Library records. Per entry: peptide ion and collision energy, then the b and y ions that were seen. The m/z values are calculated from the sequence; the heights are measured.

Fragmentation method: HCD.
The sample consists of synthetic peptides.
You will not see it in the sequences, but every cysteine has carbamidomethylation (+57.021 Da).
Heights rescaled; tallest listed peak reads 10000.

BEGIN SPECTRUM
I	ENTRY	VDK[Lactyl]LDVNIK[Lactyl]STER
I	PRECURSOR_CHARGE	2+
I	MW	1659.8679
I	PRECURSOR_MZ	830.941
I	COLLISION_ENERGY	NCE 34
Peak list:
175.12 5640 [y1]
215.10 354 [b2]
304.16 605 [y2]
405.21 410 [y3]
415.22 5215 [b3]
492.24 1897 [y4]
528.30 504 [b4]
643.33 734 [b5]
692.36 3052 [y5]
805.44 1730 [y6]
919.48 5342 [y7]
1018.55 4048 [y8]
1133.58 10000 [y9]
1246.66 4614 [y10]
1446.78 488 [y11]
END SPECTRUM

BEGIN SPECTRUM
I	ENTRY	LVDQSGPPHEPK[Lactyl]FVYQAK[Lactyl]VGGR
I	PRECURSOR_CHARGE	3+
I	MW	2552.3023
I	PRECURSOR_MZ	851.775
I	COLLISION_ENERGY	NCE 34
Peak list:
175.12 1569 [y1]
213.16 4055 [b2]
232.14 473 [y2]
289.16 2896 [y3]
328.19 1821 [b3]
388.23 2340 [y4]
456.25 659 [b4]
475.76 315 [y8²⁺]
543.28 317 [b5]
588.35 2952 [y5]
600.30 364 [b6]
659.38 6045 [y6]
747.41 326 [y12²⁺]
752.88 359 [b13²⁺]
787.44 4453 [y7]
880.46 953 [y14²⁺]
928.99 352 [y15²⁺]
931.46 481 [b9]
950.51 9580 [y8]
977.51 3401 [y16²⁺]
1006.02 1465 [y17²⁺]
1049.57 4277 [y9]
1060.51 1261 [b10]
1113.57 399 [y19²⁺]
1171.08 3860 [y20²⁺]
1196.64 2686 [y10]
1220.62 670 [y21²⁺]
1357.67 697 [b12]
1396.76 385 [y11]
1493.81 10000 [y12]
1504.74 482 [b13]
1622.85 1560 [y13]
1759.91 740 [y14]
1766.87 301 [b15]
1856.97 890 [y15]
END SPECTRUM

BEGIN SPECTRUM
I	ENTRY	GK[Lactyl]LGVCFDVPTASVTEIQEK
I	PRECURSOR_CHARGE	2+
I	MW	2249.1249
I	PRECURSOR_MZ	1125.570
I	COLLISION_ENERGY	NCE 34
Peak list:
147.11 1090 [y1]
258.14 10000 [b2]
276.16 1129 [y2]
371.23 2727 [b3]
404.21 2399 [y3]
428.25 2568 [b4]
517.30 3367 [y4]
527.32 1681 [b5]
646.34 1411 [y5]
747.39 2710 [y6]
782.40 580 [y14²⁺]
846.46 1140 [y7]
933.49 1702 [y8]
1202.63 9492 [y11]
1301.69 1459 [y12]
1416.72 1073 [y13]
END SPECTRUM

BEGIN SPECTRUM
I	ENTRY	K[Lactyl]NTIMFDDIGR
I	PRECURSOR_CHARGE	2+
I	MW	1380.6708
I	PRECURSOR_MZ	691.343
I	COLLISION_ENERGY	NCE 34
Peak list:
175.12 1813 [y1]
232.14 1055 [y2]
315.17 4133 [b2]
345.22 4214 [y3]
416.21 3638 [b3]
460.25 2717 [y4]
529.30 295 [b4]
575.28 1461 [y5]
722.35 3762 [y6]
853.39 10000 [y7]
966.47 4155 [y8]
1067.52 5693 [y9]
1181.56 2205 [y10]
END SPECTRUM

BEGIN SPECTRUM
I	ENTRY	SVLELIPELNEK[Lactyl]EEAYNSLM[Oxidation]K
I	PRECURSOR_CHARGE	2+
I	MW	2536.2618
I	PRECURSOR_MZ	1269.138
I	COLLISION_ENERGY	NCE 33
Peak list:
147.11 898 [y1]
187.11 3232 [b2]
294.15 1299 [y2]
300.19 5024 [b3]
407.23 940 [y3]
429.23 10000 [b4]
494.26 1031 [y4]
542.32 4758 [b5]
608.31 712 [y5]
655.40 472 [b6]
771.37 1252 [y6]
842.41 1647 [y7]
941.94 519 [y15²⁺]
971.45 935 [y8]
1100.49 1136 [y9]
1300.61 872 [y10]
1543.69 862 [y12]
1656.78 556 [y13]
1882.87 3315 [y15]
END SPECTRUM

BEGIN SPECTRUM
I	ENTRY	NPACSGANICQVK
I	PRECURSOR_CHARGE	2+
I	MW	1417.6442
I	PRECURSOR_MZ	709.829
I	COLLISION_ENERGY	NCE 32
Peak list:
147.11 3967 [y1]
212.10 10000 [b2]
246.18 2097 [y2]
283.14 4531 [b3]
374.24 1110 [y3]
443.17 736 [b4]
534.27 4612 [y4]
587.22 261 [b6]
647.35 1105 [y5]
652.81 3816 [y12²⁺]
658.26 336 [b7]
761.40 3743 [y6]
772.30 579 [b8]
832.43 1256 [y7]
885.39 156 [b9]
889.46 3901 [y8]
976.49 5244 [y9]
1136.52 9800 [y10]
1207.56 2300 [y11]
END SPECTRUM

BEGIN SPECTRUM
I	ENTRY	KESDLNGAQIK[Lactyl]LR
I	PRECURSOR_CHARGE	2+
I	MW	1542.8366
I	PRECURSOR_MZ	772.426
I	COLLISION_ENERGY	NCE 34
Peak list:
175.12 4580 [y1]
258.14 2061 [b2]
288.20 1074 [y2]
345.18 1171 [b3]
460.20 2556 [b4]
472.23 584 [b9²⁺]
488.32 1797 [y3]
573.29 1710 [b5]
601.40 2272 [y4]
687.33 1044 [b6]
729.46 3171 [y5]
800.50 1936 [y6]
857.52 9146 [y7]
943.45 782 [b9]
971.56 9004 [y8]
1084.65 5952 [y9]
1199.67 2522 [y10]
1286.71 10000 [y11]
1415.75 5220 [y12]
END SPECTRUM

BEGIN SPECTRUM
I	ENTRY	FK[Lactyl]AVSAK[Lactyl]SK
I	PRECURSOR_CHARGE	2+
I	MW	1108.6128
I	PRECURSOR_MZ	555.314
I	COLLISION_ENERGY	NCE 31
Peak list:
147.11 652 [y1]
234.14 798 [y2]
296.67 12 [y5²⁺]
303.17 82 [b5²⁺]
346.20 366 [y6²⁺]
348.19 4260 [b2]
419.23 2900 [b3]
434.26 1049 [y3]
481.78 846 [y8²⁺]
505.30 813 [y4]
518.30 146 [b4]
592.33 3386 [y5]
691.40 2734 [y6]
762.44 10000 [y7]
962.55 619 [y8]
END SPECTRUM